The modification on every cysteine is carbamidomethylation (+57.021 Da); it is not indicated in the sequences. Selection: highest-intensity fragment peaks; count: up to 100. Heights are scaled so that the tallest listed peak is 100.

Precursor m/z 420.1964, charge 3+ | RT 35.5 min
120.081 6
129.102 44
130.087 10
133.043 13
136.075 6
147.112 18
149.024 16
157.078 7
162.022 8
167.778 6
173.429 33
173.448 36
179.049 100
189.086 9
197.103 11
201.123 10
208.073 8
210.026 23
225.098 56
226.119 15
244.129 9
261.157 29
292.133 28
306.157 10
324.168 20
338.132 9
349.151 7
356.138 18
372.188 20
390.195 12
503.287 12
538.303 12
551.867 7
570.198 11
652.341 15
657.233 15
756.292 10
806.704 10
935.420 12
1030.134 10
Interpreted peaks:
147.112	y(1)
261.157	y(2)
390.195	y(3)
503.287	y(4)
935.420	y(8)
324.168	b(3)
756.292	b(7)
129.102	y(1)-18
130.087	y(1)-17
244.129	y(2)-17
372.188	y(3)-18
306.157	b(3)-18
338.132	internal SHM-18
356.138	internal SHM
Top hit: VSHMGEDLENK (confidence 0.99)
Mods: none; Molecular formula: C51H83N15O20S; Calculated monoisotopic mass: 1257.5660 Da; Mass error: +1.1 ppm; Matched intensity: 33%; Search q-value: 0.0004; Protein: Spindle and centriole-associated protein 1 (Spice1, Q8C804); Observed mass: 1257.567 Da; Residues whose order the peaks leave open: V1-H3, M4-D7

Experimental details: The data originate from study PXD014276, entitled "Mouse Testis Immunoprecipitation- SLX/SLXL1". Species of origin: Mus musculus. Conditions of this sample: material: testis lysate; treatment: SLX/SLXL1 antibody immunoprecipitation. enzyme=trypsin. MS/MS fragmentation: HCD.